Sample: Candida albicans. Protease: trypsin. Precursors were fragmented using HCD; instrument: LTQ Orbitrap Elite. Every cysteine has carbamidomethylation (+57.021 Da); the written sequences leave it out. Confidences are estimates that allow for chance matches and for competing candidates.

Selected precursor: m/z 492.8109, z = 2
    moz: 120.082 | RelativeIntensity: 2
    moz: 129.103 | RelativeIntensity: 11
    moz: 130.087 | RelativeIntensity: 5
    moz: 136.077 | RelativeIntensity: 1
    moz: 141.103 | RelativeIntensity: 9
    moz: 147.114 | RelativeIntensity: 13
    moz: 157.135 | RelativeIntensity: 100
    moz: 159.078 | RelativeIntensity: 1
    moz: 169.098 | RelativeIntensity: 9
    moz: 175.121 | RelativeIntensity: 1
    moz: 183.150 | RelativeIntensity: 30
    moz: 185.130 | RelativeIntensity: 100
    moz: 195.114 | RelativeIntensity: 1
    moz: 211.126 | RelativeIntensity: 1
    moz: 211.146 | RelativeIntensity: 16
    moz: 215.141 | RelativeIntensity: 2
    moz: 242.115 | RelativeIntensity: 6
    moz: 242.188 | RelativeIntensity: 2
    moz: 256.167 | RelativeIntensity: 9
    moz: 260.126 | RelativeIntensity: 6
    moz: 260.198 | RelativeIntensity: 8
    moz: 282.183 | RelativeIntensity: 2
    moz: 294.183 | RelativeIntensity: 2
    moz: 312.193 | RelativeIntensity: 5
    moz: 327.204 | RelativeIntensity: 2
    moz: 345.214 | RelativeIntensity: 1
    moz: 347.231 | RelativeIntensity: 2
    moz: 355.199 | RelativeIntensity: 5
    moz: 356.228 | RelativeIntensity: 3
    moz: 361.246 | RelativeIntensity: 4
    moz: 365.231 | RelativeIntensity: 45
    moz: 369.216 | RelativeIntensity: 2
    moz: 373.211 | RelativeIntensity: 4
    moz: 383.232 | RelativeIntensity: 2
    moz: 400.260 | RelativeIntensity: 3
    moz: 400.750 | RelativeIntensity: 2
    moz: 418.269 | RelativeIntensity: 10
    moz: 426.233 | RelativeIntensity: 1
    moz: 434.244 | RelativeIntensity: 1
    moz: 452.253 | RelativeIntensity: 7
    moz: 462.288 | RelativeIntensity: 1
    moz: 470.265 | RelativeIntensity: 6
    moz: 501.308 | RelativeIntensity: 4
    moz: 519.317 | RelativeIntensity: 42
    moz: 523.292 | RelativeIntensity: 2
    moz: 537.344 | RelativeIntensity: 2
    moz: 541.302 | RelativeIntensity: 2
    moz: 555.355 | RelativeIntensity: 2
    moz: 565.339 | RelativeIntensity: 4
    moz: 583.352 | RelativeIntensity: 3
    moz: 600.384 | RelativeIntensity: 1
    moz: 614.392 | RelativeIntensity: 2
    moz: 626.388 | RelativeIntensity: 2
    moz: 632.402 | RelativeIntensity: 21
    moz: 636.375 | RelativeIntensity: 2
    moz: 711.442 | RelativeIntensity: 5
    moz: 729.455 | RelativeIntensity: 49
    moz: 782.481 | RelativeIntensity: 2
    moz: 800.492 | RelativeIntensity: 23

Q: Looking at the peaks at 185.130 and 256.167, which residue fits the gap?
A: They sit 71.037 apart, and that matches alanine (A) (residue mass 71.037).

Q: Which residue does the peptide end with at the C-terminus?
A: K, that is, lysine.

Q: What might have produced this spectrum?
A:
1. ALAPITGTLK 99%

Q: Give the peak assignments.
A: y1 (147.114), y2 (260.198), y3 (361.246), y4 (418.269), y5 (519.317), y6 (632.402), y7 (729.455), y7^2+ (365.231), y8 (800.492), y8^2+ (400.750), b2 (185.130), b3 (256.167), y1-H2O (129.103), y1-NH3 (130.087), y2-H2O (242.188), y4-H2O (400.260), y5-H2O (501.308), y6-H2O (614.392), y7-H2O (711.442), y7-H2O^2+ (356.228), y8-H2O (782.481), a2 (157.135), int(AP-CO) (141.103), int(TG) (159.078), int(AP) (169.098), int(PI-CO) (183.150), int(PI) (211.146), int(IT) (215.141), int(TGT-H2O) (242.115), int(TGT) (260.126), int(LAP) (282.183), int(PIT-H2O) (294.183), int(PIT) (312.193), int(PITG) (369.216), int(ITGT) (373.211), int(APIT) (383.232), int(PITGT) (470.265), int(PITGTL) (583.352)

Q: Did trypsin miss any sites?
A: Missed cleavages: none.

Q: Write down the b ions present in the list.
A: b2 and b3.

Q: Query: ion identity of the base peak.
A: m/z 157.135, ion a2, the first 2 residues (AL), charge 1+, minus CO.

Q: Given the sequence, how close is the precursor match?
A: Since the calculated m/z is 492.8080, the error works out to +5.8 ppm.